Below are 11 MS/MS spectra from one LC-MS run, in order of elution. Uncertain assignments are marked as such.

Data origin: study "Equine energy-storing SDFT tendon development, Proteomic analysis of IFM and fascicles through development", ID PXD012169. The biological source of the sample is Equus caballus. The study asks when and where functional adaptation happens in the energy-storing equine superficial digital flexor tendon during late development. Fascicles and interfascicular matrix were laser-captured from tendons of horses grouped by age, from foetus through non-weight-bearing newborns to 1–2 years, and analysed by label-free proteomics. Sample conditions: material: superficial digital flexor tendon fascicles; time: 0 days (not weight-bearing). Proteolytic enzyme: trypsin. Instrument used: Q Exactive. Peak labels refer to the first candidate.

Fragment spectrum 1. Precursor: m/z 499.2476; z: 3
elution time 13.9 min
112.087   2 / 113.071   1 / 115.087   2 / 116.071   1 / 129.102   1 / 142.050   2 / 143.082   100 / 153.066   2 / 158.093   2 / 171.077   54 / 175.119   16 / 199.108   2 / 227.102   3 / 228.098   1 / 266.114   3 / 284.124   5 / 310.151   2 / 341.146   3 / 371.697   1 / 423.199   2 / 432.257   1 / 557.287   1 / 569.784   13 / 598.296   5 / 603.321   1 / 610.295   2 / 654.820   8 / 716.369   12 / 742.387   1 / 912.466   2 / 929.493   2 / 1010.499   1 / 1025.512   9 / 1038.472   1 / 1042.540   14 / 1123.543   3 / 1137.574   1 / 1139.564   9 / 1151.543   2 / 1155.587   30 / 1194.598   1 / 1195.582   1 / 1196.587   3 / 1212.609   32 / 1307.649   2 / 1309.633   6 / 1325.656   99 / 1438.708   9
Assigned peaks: [(175.119, "y1"), (432.257, "y4"), (603.321, "y6"), (716.369, "y7"), (929.493, "y9"), (1042.540, "y10"), (1155.587, "y11"), (1212.609, "y12"), (1325.656, "y13"), (1438.708, "y14"), (171.077, "b2"), (284.124, "b3"), (341.146, "b4"), (158.093, "y1-NH3"), (912.466, "y9-NH3"), (1025.512, "y10-NH3"), (1137.574, "y11-H2O"), (569.784, "y11-NH3++"), (1194.598, "y12-H2O"), (1195.582, "y12-NH3"), (598.296, "y12-NH3++"), (1307.649, "y13-H2O"), (654.820, "y13-NH3++"), (153.066, "b2-H2O"), (266.114, "b3-H2O"), (143.082, "a2"), (199.108, "int(P[Oxidation]P[Oxidation]-CO)"), (227.102, "int(P[Oxidation]P[Oxidation])"), (610.295, "int(P[Oxidation]GP[Oxidation]P[Oxidation]GR)"), (112.087, "imm R-NH3")]
Suggested sequence: GP[Oxidation]P[Oxidation]GP[Oxidation]P[Oxidation]GRP[Oxidation]GNSGIR - 90%
Chemical formula: C60H98N22O23
Bonds covered: 10 of 14
Protein: Collagen alpha-1(XII) chain (COL12A1, A0A3Q2HPX3)
Position in protein: 3023-3037

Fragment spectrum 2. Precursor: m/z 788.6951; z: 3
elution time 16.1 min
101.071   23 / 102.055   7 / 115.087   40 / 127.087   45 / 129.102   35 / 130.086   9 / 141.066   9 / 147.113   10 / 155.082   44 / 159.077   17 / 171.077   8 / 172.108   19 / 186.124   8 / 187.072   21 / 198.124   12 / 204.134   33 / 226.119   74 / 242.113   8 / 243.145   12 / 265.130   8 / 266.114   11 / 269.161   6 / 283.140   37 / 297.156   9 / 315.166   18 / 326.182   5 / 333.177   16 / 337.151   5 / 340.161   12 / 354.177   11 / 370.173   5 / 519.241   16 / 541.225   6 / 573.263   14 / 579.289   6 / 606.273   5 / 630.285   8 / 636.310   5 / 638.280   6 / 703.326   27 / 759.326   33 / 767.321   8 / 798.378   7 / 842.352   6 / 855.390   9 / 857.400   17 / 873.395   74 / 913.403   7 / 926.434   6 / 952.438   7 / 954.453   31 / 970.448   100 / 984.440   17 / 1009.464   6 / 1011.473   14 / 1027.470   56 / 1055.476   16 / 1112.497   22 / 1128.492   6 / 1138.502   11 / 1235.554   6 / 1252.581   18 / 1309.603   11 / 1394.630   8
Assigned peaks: [(147.113, "y1"), (204.134, "y2"), (333.177, "y3"), (519.241, "y5"), (606.273, "y6"), (703.326, "y7"), (873.395, "y9"), (970.448, "y10"), (1027.470, "y11"), (1252.581, "y13"), (1309.603, "y14"), (187.072, "b2"), (573.263, "b6"), (630.285, "b7"), (759.326, "b8"), (913.403, "b10"), (984.440, "b11"), (1055.476, "b12"), (1112.497, "b13"), (1394.630, "b16"), (129.102, "y1-H2O"), (130.086, "y1-NH3"), (186.124, "y2-H2O"), (315.166, "y3-H2O"), (855.390, "y9-H2O"), (952.438, "y10-H2O"), (1009.464, "y11-H2O"), (1138.502, "y12-NH3"), (1235.554, "y13-NH3"), (159.077, "a2"), (127.087, "int(PG-CO)"), (155.082, "int(PG)"), (171.077, "int(P[Oxidation]G)"), (198.124, "int(PQ-CO)"), (226.119, "int(PQ)"), (242.113, "int(GPS)"), (243.145, "int(NK)"), (283.140, "int(GPQ)"), (297.156, "int(PGAA)"), (340.161, "int(GPQG)"), (354.177, "int(AGPQ)"), (541.225, "int(P[Oxidation]GPSGE)"), (101.071, "imm Q"), (102.055, "imm E")]
Suggested sequence: GESGNKGEPGAAGPQGPP[Oxidation]GPSGEEGK - 75%

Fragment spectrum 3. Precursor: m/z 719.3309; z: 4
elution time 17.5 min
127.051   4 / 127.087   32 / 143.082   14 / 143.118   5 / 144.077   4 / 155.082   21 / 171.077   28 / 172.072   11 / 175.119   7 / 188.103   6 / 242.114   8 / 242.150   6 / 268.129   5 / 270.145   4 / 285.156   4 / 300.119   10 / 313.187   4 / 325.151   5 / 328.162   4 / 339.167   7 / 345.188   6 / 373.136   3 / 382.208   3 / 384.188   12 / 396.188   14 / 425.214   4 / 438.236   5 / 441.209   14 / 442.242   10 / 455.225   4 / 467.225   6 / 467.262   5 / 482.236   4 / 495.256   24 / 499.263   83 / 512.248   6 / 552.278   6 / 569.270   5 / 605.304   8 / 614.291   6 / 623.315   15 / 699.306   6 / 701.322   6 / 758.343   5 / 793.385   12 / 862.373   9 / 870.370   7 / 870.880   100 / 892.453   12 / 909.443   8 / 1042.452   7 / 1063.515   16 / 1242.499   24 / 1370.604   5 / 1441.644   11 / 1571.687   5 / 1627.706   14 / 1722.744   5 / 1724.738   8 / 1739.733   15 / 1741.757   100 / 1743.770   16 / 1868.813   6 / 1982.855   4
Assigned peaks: [(175.119, "y1"), (345.188, "y3"), (442.242, "y4"), (499.263, "y5"), (614.291, "y6"), (701.322, "y7"), (758.343, "y8"), (1042.452, "y11"), (1370.604, "y14"), (1441.644, "y15"), (1627.706, "y17"), (870.880, "y18++"), (1868.813, "y20"), (1982.855, "y21"), (155.082, "b2"), (268.129, "b3"), (325.151, "b4"), (396.188, "b5"), (495.256, "b6"), (552.278, "b7"), (623.315, "b8"), (793.385, "b10"), (892.453, "b11"), (1063.515, "b13"), (328.162, "y3-NH3"), (425.214, "y4-NH3"), (482.236, "y5-NH3"), (1722.744, "y18-H2O"), (862.373, "y18-NH3++"), (605.304, "b8-H2O"), (127.087, "a2"), (467.262, "a6"), (143.082, "int(P[Oxidation]G-CO)"), (144.077, "int(NG-CO)"), (171.077, "int(P[Oxidation]G)"), (172.072, "int(NG)"), (242.114, "int(P[Oxidation]GA)"), (270.145, "int(P[Oxidation]GV)"), (285.156, "int(GAVG)"), (300.119, "int(P[Oxidation]GE)"), (339.167, "int(PP[Oxidation]GA)"), (373.136, "int(P[Oxidation]GSD)"), (384.188, "int(P[Oxidation]GVN)"), (438.236, "int(PP[Oxidation]GAV)"), (441.209, "int(P[Oxidation]GVNG)"), (512.248, "int(P[Oxidation]GVNGA)")]
Suggested sequence: GPP[Oxidation]GAVGAP[Oxidation]GVNGAP[Oxidation]GEAGRDGNP[Oxidation]GSDGPP[Oxidation]GR - 70% or GP[Oxidation]PGAVGAP[Oxidation]GVNGAP[Oxidation]GEAGRDGNP[Oxidation]GSDGPP[Oxidation]GR - 5%
Too few site-determining ions to place the modification firmly.

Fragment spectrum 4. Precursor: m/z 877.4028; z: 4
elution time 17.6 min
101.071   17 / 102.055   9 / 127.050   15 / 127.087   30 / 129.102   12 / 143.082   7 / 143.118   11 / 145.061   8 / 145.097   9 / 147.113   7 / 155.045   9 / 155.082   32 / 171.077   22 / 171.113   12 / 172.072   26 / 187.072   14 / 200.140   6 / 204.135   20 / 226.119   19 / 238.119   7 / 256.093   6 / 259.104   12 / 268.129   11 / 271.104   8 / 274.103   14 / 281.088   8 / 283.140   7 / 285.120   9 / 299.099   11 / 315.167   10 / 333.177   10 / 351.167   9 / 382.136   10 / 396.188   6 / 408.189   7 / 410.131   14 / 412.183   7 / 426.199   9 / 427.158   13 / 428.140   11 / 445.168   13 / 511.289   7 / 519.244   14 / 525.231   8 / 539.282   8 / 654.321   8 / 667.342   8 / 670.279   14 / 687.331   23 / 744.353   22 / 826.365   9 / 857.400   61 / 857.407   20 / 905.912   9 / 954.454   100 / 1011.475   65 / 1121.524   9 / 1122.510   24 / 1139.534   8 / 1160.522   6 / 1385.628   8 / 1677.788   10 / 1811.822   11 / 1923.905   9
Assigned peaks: nothing assigned
Suggested sequence: not identified

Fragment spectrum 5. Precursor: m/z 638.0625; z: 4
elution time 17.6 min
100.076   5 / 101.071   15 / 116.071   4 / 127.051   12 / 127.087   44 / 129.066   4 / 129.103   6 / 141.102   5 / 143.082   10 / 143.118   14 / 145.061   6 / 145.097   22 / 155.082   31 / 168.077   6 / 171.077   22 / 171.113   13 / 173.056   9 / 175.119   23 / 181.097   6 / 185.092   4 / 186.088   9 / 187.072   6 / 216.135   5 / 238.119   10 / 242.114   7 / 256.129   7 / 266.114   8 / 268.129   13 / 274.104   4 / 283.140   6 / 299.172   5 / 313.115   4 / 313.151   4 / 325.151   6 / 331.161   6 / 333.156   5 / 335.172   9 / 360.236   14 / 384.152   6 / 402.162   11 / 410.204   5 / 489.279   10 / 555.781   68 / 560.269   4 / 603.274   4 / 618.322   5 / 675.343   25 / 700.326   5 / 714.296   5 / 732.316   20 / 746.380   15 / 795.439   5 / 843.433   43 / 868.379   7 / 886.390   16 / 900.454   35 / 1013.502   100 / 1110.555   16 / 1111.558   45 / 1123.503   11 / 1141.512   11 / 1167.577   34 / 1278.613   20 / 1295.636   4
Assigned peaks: nothing assigned
Suggested sequence: unidentified

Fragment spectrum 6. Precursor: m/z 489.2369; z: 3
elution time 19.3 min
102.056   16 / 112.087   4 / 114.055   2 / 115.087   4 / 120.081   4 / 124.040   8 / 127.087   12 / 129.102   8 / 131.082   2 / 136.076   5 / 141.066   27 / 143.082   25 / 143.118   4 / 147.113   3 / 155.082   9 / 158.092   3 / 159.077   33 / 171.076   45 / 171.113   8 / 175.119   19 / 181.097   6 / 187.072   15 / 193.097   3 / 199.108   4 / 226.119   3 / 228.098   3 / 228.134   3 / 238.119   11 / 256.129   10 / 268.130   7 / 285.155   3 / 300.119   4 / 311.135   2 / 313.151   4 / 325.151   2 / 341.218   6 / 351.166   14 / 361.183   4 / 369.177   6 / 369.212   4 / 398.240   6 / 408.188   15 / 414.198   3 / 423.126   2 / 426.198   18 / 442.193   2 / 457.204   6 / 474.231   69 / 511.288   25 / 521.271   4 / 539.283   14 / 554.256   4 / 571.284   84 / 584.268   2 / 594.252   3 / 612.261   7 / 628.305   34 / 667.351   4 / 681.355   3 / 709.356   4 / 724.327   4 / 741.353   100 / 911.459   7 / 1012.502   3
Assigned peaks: [(175.119, "y1"), (361.183, "y3"), (181.097, "y3++"), (474.231, "y4"), (571.284, "y5"), (628.305, "y6"), (741.353, "y7"), (911.459, "y9"), (1012.502, "y10"), (187.072, "b2"), (300.119, "b3"), (612.261, "b7"), (158.092, "y1-NH3"), (457.204, "y4-NH3"), (554.256, "y5-NH3"), (724.327, "y7-NH3"), (594.252, "b7-H2O"), (159.077, "a2"), (584.268, "a7"), (127.087, "int(GP-CO)"), (143.082, "int(P[Oxidation]G-CO)"), (143.118, "int(GL-CO)"), (155.082, "int(GP)"), (171.076, "int(P[Oxidation]G)"), (171.113, "int(GL)"), (199.108, "int(PT)"), (238.119, "int(GPT-H2O)"), (256.129, "int(GPT)"), (268.130, "int(P[Oxidation]GP)"), (313.151, "int(GPTG)"), (325.151, "int(GPP[Oxidation]G)"), (369.177, "int(P[Oxidation]GPT)"), (369.212, "int(PTGL)"), (426.198, "int(P[Oxidation]GPTG)"), (539.283, "int(P[Oxidation]GPTGL)"), (102.056, "imm E"), (112.087, "imm R-NH3")]
Suggested sequence: GEP[Oxidation]GPTGLP[Oxidation]GPP[Oxidation]GER - 75%

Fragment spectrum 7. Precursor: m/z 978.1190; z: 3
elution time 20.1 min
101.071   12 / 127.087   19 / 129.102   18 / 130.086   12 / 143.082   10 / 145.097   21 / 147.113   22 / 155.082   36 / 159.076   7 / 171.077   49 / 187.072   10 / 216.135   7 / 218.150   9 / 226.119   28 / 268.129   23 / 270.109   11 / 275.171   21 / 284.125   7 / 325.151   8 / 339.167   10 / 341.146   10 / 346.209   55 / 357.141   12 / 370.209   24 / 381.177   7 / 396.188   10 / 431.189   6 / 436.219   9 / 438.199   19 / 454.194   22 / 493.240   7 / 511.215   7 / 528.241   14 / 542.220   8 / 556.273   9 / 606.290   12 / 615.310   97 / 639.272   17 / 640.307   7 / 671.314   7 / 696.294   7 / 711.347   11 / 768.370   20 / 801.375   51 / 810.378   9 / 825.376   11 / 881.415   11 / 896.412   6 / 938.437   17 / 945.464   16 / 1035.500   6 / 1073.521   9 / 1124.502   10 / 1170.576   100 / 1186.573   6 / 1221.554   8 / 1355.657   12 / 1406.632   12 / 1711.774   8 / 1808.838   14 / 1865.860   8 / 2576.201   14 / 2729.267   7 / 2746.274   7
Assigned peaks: nothing assigned
Suggested sequence: not identified

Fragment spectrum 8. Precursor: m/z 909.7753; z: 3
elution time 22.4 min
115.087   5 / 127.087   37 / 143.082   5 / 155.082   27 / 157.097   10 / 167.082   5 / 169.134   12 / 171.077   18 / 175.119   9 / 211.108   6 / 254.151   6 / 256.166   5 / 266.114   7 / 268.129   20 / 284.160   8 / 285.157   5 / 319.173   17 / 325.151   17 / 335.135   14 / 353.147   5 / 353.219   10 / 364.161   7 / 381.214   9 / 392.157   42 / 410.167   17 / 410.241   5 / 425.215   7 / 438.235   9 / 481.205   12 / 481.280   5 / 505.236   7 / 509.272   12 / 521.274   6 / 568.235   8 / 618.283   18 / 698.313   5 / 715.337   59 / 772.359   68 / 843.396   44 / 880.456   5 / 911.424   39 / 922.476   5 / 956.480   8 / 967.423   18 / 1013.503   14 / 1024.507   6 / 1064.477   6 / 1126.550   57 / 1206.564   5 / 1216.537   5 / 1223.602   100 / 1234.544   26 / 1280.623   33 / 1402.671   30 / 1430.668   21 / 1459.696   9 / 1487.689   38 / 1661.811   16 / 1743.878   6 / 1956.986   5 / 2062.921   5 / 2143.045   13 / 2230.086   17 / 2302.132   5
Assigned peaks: [(175.119, "y1"), (319.173, "y3"), (505.236, "y5"), (618.283, "y6"), (715.337, "y7"), (772.359, "y8"), (843.396, "y9"), (956.480, "y10"), (1013.503, "y11"), (1126.550, "y12"), (1223.602, "y13"), (1280.623, "y14"), (1743.878, "y19"), (1956.986, "y21"), (2143.045, "y23"), (2230.086, "y24"), (698.313, "y7-NH3"), (266.114, "b3-NH3"), (353.147, "b4-NH3"), (410.167, "b5-NH3"), (481.205, "b6-NH3"), (568.235, "b7-NH3"), (967.423, "b11-NH3"), (1064.477, "b12-NH3"), (1234.544, "b14-NH3"), (1430.668, "b16-NH3"), (1487.689, "b17-NH3"), (127.087, "int(GP-CO)"), (143.082, "int(P[Oxidation]G-CO)"), (155.082, "int(GP)"), (157.097, "int(VG)"), (171.077, "int(P[Oxidation]G)"), (211.108, "int(PP[Oxidation])"), (254.151, "int(GPV)"), (268.129, "int(GPP[Oxidation])"), (284.160, "int(P[Oxidation]GL)"), (325.151, "int(GPP[Oxidation]G)"), (381.214, "int(PP[Oxidation]GL)"), (509.272, "int(PP[Oxidation]GLAG)"), (521.274, "int(PP[Oxidation]GPVG)")]
Suggested sequence: QGPSGASGERGPP[Oxidation]GPVGPP[Oxidation]GLAGPP[Oxidation]GESGR - 75%

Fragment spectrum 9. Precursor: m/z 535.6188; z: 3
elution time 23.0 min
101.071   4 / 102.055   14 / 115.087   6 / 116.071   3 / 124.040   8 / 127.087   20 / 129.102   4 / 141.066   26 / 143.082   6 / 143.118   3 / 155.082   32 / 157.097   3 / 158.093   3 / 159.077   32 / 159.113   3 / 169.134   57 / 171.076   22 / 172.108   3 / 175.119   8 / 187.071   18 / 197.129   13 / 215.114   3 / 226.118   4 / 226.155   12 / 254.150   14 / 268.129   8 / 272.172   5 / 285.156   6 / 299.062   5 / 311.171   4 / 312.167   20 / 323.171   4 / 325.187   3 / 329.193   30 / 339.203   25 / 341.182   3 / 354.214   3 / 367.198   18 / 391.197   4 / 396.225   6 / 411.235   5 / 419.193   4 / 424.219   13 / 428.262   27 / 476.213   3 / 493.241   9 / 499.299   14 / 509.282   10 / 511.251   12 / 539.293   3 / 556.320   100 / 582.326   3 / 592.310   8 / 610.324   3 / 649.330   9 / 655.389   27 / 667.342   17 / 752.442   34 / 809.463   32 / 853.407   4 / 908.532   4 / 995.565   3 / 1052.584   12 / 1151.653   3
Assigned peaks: [(175.119, "y1"), (272.172, "y2"), (329.193, "y3"), (428.262, "y4"), (499.299, "y5"), (556.320, "y6"), (655.389, "y7"), (752.442, "y8"), (809.463, "y9"), (908.532, "y10"), (995.565, "y11"), (1052.584, "y12"), (1151.653, "y13"), (187.071, "b2"), (853.407, "b10"), (158.093, "y1-NH3"), (312.167, "y3-NH3"), (411.235, "y4-NH3"), (539.293, "y6-NH3"), (159.077, "a2"), (127.087, "int(GP-CO)"), (129.102, "int(VG-CO)"), (143.082, "int(P[Oxidation]G-CO)"), (155.082, "int(GP)"), (157.097, "int(VG)"), (169.134, "int(PV-CO)"), (171.076, "int(P[Oxidation]G)"), (197.129, "int(PV)"), (254.150, "int(GPV)"), (268.129, "int(P[Oxidation]GP)"), (285.156, "int(GAVG)"), (311.171, "int(GPVG)"), (325.187, "int(PVGA)"), (341.182, "int(PVGS)"), (367.198, "int(P[Oxidation]GPV)"), (424.219, "int(P[Oxidation]GPVG)"), (511.251, "int(P[Oxidation]GPVGS)"), (102.055, "imm E")]
Suggested sequence: GEP[Oxidation]GPVGSVGPVGAVGPR - 70% or GEPGP[Oxidation]VGSVGPVGAVGPR - 5%
Too few site-determining ions to place the modification firmly.

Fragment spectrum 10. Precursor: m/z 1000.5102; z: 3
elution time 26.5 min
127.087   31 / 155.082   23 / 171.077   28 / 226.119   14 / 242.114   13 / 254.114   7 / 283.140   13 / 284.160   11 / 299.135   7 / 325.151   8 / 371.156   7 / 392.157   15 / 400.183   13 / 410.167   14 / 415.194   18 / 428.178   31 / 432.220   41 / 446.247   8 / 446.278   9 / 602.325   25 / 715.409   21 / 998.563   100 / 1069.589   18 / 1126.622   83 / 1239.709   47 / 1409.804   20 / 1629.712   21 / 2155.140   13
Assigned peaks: [(432.220, "y4"), (602.325, "y6"), (715.409, "y7"), (998.563, "y10"), (1126.622, "y12"), (1239.709, "y13"), (1409.804, "y15"), (155.082, "b2"), (242.114, "b3"), (299.135, "b4"), (428.178, "b5"), (415.194, "y4-NH3"), (2155.140, "y23-H2O"), (410.167, "b5-H2O"), (1629.712, "b19-H2O"), (127.087, "a2"), (400.183, "a5"), (171.077, "int(P[Oxidation]G)"), (226.119, "int(PQ)"), (283.140, "int(GPQ)"), (284.160, "int(P[Oxidation]GI)"), (325.151, "int(GPP[Oxidation]G)"), (371.156, "int(PSGE)")]
Suggested sequence: GPSGEP[Oxidation]GTAGPP[Oxidation]GTP[Oxidation]GPQGLLGAP[Oxidation]GILGLP[Oxidation]GSR - 30%

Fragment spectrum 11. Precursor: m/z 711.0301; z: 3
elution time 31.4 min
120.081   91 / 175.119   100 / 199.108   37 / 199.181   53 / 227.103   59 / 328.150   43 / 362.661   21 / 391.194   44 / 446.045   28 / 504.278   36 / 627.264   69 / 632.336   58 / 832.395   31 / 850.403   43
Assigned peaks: [(175.119, "y1"), (391.194, "y3"), (504.278, "y4"), (632.336, "y5"), (199.181, "a2"), (120.081, "imm F")]
Suggested sequence: LLP[Oxidation]ETP[Oxidation]SDPFAIWQITDR - 5% or LLP[Oxidation]ETPSDP[Oxidation]FAIWQITDR - 5% or LLPETP[Oxidation]SDP[Oxidation]FAIWQITDR - 5% or LLPETPSDP[Oxidation]FAIW[Oxidation]QITDR - 5%
Too few site-determining ions to place the modification firmly.